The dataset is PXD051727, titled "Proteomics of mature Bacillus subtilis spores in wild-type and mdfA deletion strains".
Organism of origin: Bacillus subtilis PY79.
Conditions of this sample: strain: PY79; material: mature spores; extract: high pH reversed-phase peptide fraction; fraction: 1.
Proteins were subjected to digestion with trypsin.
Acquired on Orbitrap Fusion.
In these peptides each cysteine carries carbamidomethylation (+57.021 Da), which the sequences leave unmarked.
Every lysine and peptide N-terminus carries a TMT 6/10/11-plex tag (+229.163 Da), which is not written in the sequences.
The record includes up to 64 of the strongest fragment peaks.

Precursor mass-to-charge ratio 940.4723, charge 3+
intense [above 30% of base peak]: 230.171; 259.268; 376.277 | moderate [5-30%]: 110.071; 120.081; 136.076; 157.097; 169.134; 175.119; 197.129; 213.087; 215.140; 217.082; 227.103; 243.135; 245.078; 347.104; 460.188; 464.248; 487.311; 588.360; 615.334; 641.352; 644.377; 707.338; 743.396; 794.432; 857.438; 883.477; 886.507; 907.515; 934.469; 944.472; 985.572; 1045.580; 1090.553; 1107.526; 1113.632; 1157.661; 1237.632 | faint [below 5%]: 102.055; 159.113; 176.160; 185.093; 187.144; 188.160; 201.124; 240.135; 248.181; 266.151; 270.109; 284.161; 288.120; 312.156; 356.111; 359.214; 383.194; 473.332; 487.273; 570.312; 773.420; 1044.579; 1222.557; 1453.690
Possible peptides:
- EQQQNSYDENQIQVLEGLEAVR [secure]
Elemental formula: C116[13C]4H192N33[15N]O44; Monoisotopic mass: 2818.3936 Da; Explained intensity: 30%; Cleavages seen: 14 of 21; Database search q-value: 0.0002; From protein: DNA gyrase subunit B (gyrB, P05652); Location: 2-23
Interpreted peaks:
102.055,Imm-E
136.076,Imm-Y
175.119,y1
230.171,cleaved tag
359.214,b1
487.273,b2
615.334,b3
644.377,y6
743.396,b4
773.420,y7
857.438,b5
886.507,y8
934.469,prec-H2O 3+
944.472,b6
985.572,y9
1107.526,b7
1113.632,y10
1222.557,b8